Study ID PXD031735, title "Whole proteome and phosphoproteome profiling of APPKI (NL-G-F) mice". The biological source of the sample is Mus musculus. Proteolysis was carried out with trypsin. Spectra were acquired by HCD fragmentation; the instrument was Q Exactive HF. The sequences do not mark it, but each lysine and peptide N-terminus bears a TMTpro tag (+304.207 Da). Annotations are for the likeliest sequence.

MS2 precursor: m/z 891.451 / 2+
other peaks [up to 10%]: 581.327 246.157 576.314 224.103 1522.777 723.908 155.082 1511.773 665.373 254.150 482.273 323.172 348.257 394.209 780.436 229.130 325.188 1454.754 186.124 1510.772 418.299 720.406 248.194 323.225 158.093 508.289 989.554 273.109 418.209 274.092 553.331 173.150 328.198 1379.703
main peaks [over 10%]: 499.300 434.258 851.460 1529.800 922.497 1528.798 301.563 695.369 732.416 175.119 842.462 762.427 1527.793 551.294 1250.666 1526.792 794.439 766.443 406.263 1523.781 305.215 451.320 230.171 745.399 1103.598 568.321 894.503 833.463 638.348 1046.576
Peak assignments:
175.119  y1
246.157  y2
499.300  y5
434.258  b1
581.327  b2
638.348  b3
695.369  b4
794.439  b5
851.460  b6
922.497  b7
158.093  y1-NH3
229.130  y2-NH3
328.198  y3-NH3
482.273  y5-NH3
568.321  y6-H3PO4
665.373  y7-H3PO4
762.427  y8-H3PO4
989.554  y11-H3PO4
1046.576  y12-H3PO4
1103.598  y13-H3PO4
1250.666  y14-H3PO4
406.263  a1
553.331  a2
766.443  a5
894.503  a7
842.462  precursor-H3PO4++
155.082  internal PG
254.150  internal PGV
323.172  internal GAPP
325.188  internal VGAP
305.215  intact tag
Best hit: EFGGVGAPPS[Phospho]PGVAR, 0.99
PTMs: phosphorylation on S10
Chemical formula: C70[13C]7H122N19[15N]2O25P
Matched intensity: 60%
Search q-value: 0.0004
Organism: Mus musculus
Order not fixed by the main ion series: P8-S10, P11-V13